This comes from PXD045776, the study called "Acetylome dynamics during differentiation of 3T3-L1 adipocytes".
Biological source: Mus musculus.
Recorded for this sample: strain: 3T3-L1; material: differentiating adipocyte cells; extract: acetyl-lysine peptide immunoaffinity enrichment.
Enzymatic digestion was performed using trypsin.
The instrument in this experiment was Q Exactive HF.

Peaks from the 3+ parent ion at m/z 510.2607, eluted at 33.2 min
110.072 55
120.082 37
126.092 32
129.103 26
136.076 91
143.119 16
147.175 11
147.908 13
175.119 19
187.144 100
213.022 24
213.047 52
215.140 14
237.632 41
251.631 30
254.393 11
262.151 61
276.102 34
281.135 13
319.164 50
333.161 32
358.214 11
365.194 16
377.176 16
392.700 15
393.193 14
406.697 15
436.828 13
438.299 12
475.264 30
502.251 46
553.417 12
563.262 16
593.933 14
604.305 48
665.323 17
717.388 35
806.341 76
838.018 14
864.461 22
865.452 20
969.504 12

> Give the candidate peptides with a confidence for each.
HGK[+42.0106]HYFIEVNSR
ID confidence: 0.95

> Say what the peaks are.
y1 = 175.119; y2 = 262.151; y4 = 475.264; y5 = 604.305; y6 = 717.388; y7 = 864.461; b3 = 365.194; b4 = 502.251; b4++ = 251.631; b5 = 665.323; b5++ = 333.161; b6++ = 406.697; imm. H = 110.072; imm. F = 120.082; imm. K(ac)-NH3 = 126.092; imm. Y = 136.076; imm. K(ac) = 143.119

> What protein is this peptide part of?
Pyruvate carboxylase, mitochondrial (Pc, Q05920), residues 317 to 328; the same sequence is also encoded elsewhere (other genes: 1).

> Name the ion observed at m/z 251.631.
At m/z 251.631: b4++, corresponding to the first 4 residues (HGKH), charge 2+.

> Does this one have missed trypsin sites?
None.

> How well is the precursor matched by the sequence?
Theoretical m/z = 510.2600, thus error = +1.3 ppm.